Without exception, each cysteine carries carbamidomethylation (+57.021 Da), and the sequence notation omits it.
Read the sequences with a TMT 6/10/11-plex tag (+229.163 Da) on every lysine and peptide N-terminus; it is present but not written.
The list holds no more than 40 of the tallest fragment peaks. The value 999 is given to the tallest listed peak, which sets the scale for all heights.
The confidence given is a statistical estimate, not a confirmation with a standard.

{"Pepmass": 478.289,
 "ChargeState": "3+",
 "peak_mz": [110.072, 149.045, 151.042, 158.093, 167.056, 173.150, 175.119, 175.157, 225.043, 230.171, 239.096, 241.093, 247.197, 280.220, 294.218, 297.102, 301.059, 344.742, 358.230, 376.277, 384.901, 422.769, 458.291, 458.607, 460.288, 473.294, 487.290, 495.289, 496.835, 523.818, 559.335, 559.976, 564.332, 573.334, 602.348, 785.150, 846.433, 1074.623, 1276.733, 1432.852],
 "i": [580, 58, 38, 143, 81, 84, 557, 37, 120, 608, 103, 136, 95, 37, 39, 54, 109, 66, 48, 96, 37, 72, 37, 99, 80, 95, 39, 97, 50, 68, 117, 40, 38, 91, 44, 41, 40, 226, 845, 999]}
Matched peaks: 175.119: y1, 460.288: y4, 846.433: y7, 294.218: b1^2, 422.769: b3^2, 487.290: b4^2, 1074.623: b5, 573.334: b6^2, 158.093: y1-NH3, 564.332: b6-H2O^2, 1432.852: prec, 230.171: cleaved tag
Call: KEQETALR
P(correct): 0.99
Modifications: only the fixed ones
Molecular formula: C56[13C]8H111N15[15N]2O19
Explained intensity: 47%
Backbone bonds with an ion: 6 of 7
Protein: Integrator complex subunit 11 (INTS11, Q5TA45)
Location: 522-529
Measured neutral mass: 1431.845 Da

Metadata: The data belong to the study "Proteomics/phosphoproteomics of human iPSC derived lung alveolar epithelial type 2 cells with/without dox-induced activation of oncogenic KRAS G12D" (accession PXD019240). Taxonomy: Homo sapiens. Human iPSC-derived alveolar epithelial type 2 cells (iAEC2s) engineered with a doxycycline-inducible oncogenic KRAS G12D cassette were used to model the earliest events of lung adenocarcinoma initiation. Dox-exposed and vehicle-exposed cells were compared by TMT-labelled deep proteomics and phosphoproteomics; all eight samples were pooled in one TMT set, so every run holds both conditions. Experimental condition: strain: iPSC line with NKX2-1 GFP and SFTPC tdTomato reporters; material: iPSC-derived alveolar epithelial type 2 cells; genotype: doxycycline-inducible KRAS G12D in AAVS1; extract: whole proteome; tmt mix: doxycycline vs vehicle. Digested with trypsin. Spectra were acquired on Q Exactive HF-X. Peaks come from MaxQuant's processed lists, in which most multiply charged fragments are given as 1+.